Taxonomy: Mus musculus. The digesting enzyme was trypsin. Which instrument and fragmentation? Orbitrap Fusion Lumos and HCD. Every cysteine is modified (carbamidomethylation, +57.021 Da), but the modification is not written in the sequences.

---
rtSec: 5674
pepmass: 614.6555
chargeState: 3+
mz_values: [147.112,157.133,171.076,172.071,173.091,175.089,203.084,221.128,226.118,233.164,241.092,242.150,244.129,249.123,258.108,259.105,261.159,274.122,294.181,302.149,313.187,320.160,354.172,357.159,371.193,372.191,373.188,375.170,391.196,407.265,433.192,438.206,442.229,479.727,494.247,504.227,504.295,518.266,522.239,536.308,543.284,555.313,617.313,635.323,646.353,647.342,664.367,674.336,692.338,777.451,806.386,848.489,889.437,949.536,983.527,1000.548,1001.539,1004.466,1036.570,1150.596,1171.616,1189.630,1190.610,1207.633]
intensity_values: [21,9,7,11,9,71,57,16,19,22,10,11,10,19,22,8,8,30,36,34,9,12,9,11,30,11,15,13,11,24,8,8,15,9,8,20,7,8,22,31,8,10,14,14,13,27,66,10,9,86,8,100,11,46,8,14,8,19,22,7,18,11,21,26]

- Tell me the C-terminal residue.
  Lysine, written K.

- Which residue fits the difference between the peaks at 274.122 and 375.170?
  The residue mass of threonine (T) is 101.048, which matches the gap of 101.048.

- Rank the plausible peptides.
  MAATFIGNSTAIQELFK - 99%

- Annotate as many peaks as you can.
  147.11: y1; 172.07: int GN; 173.09: int AT; 175.09: a2; 203.08: b2; 221.13: int TF-CO; 226.12: int AAT-H2O; 233.16: int FI-CO; 241.09: int GNS-H2O; 242.15: int IQ; 244.13: int AAT; 249.12: int TF; 258.11: int QE; 259.11: int GNS; 261.16: int FI; 274.12: b3; 294.18: y2; 302.15: int ATF-H2O; 313.19: int AIQ; 320.16: int ATF; 357.16: b4-H2O; 371.19: int IQE; 375.17: b4; 391.20: int AATF; 407.27: y3; 442.23: int AIQE; 494.25: a5; 504.23: b5-H2O; 522.24: b5; 536.31: y4; 617.31: b6-H2O; 635.32: b6; 646.35: y5-H2O; 647.34: y5-NH3; 664.37: y5; 674.34: b7-H2O; 692.34: b7; 777.45: y6; 806.39: b8; 848.49: y7; 949.54: y8; 1036.57: y9; 1189.63: y11-H2O; 1190.61: y11-NH3; 1207.63: y11

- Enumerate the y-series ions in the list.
  y1, y2, y3, y4, y5, y6, y7, y8, y9 and y11.

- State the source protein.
  Tubulin beta-4A chain (Tubb4a, Q9D6F9), residues 363 to 379.

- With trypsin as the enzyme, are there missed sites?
  The peptide contains none.